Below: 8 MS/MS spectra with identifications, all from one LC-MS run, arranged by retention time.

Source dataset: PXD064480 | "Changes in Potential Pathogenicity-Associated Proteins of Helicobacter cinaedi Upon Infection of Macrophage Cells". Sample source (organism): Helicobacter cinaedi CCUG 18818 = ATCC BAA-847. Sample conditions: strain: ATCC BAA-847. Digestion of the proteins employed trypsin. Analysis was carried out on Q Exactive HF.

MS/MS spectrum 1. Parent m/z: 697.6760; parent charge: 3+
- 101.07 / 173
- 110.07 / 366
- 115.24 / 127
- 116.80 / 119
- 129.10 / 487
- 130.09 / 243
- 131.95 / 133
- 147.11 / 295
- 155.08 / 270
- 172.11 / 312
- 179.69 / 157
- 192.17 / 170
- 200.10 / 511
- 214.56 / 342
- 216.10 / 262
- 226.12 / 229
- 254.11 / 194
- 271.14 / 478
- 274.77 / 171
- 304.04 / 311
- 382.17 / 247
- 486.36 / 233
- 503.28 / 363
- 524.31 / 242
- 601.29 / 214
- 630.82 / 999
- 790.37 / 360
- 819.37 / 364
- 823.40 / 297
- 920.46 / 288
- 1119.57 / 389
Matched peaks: 147.11 y1 | 503.28 y4 | 920.46 y8 | 1119.57 y10 | 790.37 y14²⁺ | 200.10 b2 | 271.14 b3 | 129.10 y1-H2O | 130.09 y1-NH3 | 601.29 y5-NH3 | 254.11 b3-NH3 | 382.17 b4-NH3 | 823.40 b8-H2O | 101.07 a1 | 172.11 a2 | 216.10 internal SQ
Proposed peptides:
1) QAAQISQNMAQSSKDVEQK (prob. 0.90)

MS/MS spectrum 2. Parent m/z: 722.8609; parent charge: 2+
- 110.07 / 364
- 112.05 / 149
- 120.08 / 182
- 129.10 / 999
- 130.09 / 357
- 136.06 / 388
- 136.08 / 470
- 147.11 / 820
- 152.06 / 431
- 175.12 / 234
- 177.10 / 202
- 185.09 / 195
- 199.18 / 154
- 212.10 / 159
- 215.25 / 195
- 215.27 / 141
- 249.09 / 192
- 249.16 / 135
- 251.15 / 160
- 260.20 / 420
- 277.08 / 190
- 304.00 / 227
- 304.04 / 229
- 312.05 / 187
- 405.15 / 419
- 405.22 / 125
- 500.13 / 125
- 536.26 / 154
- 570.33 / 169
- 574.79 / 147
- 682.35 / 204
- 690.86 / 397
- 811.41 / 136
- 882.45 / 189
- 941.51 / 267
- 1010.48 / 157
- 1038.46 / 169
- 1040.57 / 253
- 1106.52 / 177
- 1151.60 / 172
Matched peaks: 147.11 y1 | 260.20 y2 | 570.33 y4 | 941.51 y7 | 1040.57 y8 | 277.08 b2 | 405.15 b3 | 1038.46 b8 | 129.10 y1-H2O | 130.09 y1-NH3 | 682.35 y5-NH3 | 1151.60 y9-NH3 | 249.09 a2 | 690.86 parent-CH4SO²⁺ | 120.08 immonium F | 136.08 immonium Y
Proposed peptides:
1) M(ox)EQVNKEYFLK (prob. 0.99)

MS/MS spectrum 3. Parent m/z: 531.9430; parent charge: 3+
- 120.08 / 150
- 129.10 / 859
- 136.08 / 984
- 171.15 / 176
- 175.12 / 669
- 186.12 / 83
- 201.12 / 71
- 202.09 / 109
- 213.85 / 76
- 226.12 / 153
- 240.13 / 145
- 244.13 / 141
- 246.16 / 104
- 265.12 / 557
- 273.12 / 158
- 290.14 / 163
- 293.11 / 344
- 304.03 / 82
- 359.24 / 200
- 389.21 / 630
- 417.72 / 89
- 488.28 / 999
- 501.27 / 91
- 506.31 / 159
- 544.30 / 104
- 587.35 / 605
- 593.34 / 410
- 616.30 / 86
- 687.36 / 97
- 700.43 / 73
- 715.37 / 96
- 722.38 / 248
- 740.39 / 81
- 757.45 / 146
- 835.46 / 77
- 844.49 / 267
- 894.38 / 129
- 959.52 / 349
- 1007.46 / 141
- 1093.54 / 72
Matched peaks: 175.12 y1 | 290.14 y2 | 389.21 y3 | 488.28 y4 | 587.35 y5 | 700.43 y6 | 757.45 y7 | 844.49 y8 | 959.52 y9 | 544.30 y10²⁺ | 293.11 b2 | 894.38 b8 | 1007.46 b9 | 273.12 y2-NH3 | 265.12 a2 | 244.13 internal DK | 136.08 immonium Y
Proposed peptides:
1) YEVDKDSGLVVVDR (prob. 0.99)

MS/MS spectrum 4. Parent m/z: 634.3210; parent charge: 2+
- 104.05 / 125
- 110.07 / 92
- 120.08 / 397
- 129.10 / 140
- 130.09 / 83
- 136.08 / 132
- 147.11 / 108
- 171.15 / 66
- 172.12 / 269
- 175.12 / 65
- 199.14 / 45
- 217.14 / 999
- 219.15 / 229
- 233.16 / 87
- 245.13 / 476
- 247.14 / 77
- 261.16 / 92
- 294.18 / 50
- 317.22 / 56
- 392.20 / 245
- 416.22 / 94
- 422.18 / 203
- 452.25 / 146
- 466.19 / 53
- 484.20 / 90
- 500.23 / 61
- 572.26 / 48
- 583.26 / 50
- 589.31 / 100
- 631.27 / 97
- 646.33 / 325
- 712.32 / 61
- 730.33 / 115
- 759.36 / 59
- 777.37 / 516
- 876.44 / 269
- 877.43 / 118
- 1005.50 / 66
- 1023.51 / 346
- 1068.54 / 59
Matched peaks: 147.11 y1 | 294.18 y2 | 452.25 y4 | 589.31 y5 | 646.33 y6 | 777.37 y7 | 876.44 y8 | 1023.51 y9 | 245.13 b2 | 392.20 b3 | 129.10 y1-H2O | 130.09 y1-NH3 | 759.36 y7-H2O | 1005.50 y9-H2O | 217.14 a2 | 219.15 internal FV-CO | 233.16 internal LF-CO | 247.14 internal FV | 261.16 internal LF | 104.05 immonium M | 110.07 immonium H | 120.08 immonium F
Proposed peptides:
1) MLFVMGHSAFK (prob. 0.99)

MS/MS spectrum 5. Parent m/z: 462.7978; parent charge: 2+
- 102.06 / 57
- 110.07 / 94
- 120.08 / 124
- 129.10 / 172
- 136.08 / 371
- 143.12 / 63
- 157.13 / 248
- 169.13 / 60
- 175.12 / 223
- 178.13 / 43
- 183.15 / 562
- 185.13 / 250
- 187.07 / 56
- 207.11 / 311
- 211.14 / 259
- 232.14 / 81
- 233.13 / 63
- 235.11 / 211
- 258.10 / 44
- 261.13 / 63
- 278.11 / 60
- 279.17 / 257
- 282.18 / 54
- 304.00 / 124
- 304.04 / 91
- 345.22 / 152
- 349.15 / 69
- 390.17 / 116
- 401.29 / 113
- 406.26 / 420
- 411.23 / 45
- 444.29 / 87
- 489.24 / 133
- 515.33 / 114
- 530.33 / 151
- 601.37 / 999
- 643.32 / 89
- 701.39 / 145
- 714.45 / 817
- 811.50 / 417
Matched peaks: 175.12 y1 | 401.29 y3 | 530.33 y4 | 601.37 y5 | 714.45 y6 | 811.50 y7 | 406.26 y7²⁺ | 211.14 b2 | 183.15 a2 | 157.13 internal LA-CO | 185.13 internal LA | 282.18 internal PLA | 411.23 internal PLAE | 102.06 immonium E
Proposed peptides:
1) IPLAELIR (prob. 0.99)

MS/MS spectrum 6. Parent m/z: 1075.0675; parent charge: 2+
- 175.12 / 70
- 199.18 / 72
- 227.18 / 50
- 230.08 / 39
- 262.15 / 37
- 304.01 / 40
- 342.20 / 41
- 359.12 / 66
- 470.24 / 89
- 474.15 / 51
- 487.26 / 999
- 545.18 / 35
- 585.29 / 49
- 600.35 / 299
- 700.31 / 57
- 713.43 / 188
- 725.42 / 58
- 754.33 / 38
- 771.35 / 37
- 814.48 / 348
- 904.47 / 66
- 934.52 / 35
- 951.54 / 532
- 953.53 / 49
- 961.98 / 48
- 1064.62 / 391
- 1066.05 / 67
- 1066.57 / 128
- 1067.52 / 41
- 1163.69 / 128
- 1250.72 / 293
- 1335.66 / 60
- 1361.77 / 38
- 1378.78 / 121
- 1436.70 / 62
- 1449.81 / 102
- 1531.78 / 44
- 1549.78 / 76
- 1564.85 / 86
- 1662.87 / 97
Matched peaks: 175.12 y1 | 262.15 y2 | 487.26 y4 | 600.35 y5 | 713.43 y6 | 814.48 y7 | 951.54 y8 | 1064.62 y9 | 1163.69 y10 | 1250.72 y11 | 1378.78 y12 | 1449.81 y13 | 725.42 y13²⁺ | 1564.85 y14 | 904.47 y16²⁺ | 961.98 y17²⁺ | 227.18 b2 | 342.20 b3 | 585.29 b5 | 700.31 b6 | 771.35 b7 | 1335.66 b12 | 1436.70 b13 | 1549.78 b14 | 1662.87 b15 | 470.24 y4-NH3 | 754.33 b7-NH3 | 1531.78 b14-H2O | 199.18 a2 | 230.08 internal DN | 359.12 internal DNE | 474.15 internal DNED
Proposed peptides:
1) LLDNEDAQSVIHTLLPQSR (prob. 0.99)

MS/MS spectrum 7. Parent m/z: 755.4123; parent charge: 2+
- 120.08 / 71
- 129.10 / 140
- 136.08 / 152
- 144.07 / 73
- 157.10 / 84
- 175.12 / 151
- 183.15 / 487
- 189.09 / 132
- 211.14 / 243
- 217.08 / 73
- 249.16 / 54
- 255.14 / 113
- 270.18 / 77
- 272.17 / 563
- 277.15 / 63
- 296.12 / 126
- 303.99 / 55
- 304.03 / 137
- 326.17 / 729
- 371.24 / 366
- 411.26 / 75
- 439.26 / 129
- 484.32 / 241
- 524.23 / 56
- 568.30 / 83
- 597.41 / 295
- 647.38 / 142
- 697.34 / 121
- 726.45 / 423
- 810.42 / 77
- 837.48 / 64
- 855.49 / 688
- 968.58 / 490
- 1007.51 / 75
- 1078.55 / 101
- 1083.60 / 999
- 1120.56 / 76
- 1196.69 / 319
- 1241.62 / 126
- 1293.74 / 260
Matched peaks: 175.12 y1 | 272.17 y2 | 371.24 y3 | 484.32 y4 | 597.41 y5 | 726.45 y6 | 855.49 y7 | 968.58 y8 | 1083.60 y9 | 1196.69 y10 | 1293.74 y11 | 647.38 y11²⁺ | 217.08 b2 | 255.14 y2-NH3 | 837.48 y7-H2O | 296.12 b3-H2O | 524.23 b5-H2O | 189.09 a2 | 183.15 internal PL-CO | 211.14 internal PL | 326.17 internal PLD | 439.26 internal PLDL | 568.30 internal PLDLE | 697.34 internal PLDLEE
Proposed peptides:
1) DTPLDLEEIIVPR (prob. 0.99)

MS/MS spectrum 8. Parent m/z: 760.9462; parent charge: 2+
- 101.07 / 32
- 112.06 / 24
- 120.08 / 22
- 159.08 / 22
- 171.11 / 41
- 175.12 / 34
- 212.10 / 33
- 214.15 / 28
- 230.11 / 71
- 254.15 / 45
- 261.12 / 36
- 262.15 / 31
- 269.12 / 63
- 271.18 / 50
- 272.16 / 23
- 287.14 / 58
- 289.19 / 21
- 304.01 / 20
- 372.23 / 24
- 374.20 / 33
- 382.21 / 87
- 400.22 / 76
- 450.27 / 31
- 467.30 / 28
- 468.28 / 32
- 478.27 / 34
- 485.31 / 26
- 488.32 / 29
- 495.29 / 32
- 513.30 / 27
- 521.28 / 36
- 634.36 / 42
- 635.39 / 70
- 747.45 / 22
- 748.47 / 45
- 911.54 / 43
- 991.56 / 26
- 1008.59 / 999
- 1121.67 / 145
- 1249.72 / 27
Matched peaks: 175.12 y1 | 262.15 y2 | 488.32 y4 | 635.39 y5 | 748.47 y6 | 911.54 y7 | 1008.59 y8 | 1121.67 y9 | 1249.72 y10 | 171.11 b2 | 272.16 b3 | 400.22 b4 | 513.30 b5 | 991.56 y8-NH3 | 254.15 b3-H2O | 382.21 b4-H2O | 495.29 b5-H2O | 372.23 a4 | 485.31 a5 | 159.08 internal GT | 212.10 internal TQ-H2O | 230.11 internal TQ | 261.12 internal PY | 269.12 internal GTQ-H2O | 287.14 internal GTQ | 521.28 internal PYIF | 634.36 internal PYIFL | 747.45 internal PYIFLI | 101.07 immonium Q | 120.08 immonium F
Proposed peptides:
1) LGTQLPYIFLISR (prob. 0.99)